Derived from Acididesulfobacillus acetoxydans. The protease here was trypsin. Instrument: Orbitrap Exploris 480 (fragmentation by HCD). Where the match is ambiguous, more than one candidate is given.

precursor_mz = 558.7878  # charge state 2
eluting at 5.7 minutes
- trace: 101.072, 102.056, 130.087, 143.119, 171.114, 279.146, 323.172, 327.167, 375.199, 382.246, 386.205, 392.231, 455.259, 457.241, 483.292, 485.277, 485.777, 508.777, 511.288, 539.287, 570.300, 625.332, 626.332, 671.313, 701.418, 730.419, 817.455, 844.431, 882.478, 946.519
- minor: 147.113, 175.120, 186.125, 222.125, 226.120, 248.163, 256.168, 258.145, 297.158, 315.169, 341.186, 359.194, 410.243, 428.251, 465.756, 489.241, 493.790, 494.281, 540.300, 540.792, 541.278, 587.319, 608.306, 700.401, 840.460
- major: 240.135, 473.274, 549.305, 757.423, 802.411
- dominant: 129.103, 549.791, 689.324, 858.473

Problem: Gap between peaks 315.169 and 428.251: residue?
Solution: The residue mass of leucine or isoleucine (L/I) is 113.084, which matches the gap of 113.082.

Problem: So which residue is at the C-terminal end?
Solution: The residue is arginine (R).

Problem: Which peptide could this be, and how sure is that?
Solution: EGKIEANAER
Match confidence: firm
Lower-ranked matches: none

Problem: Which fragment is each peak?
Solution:
102.056  a(1)
175.120  y(1)
279.146  b(5)^2
297.158  b(3)-H2O
315.169  b(3)
375.199  y(3)
410.243  b(4)-H2O
428.251  b(4)
457.241  y(8)-NH3^2
465.756  y(8)^2
489.241  y(4)
539.287  b(5)-H2O
549.791  prec-H2O^2
671.313  y(6)-H2O
689.324  y(6)
802.411  y(7)

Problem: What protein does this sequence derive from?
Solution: Dihydroorotase (pyrC, A0A8S0W549), residues 25 to 34.

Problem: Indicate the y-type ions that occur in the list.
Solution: y1, y3, y4, y6, y7 and y8.

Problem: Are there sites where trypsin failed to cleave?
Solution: 1, namely after K3.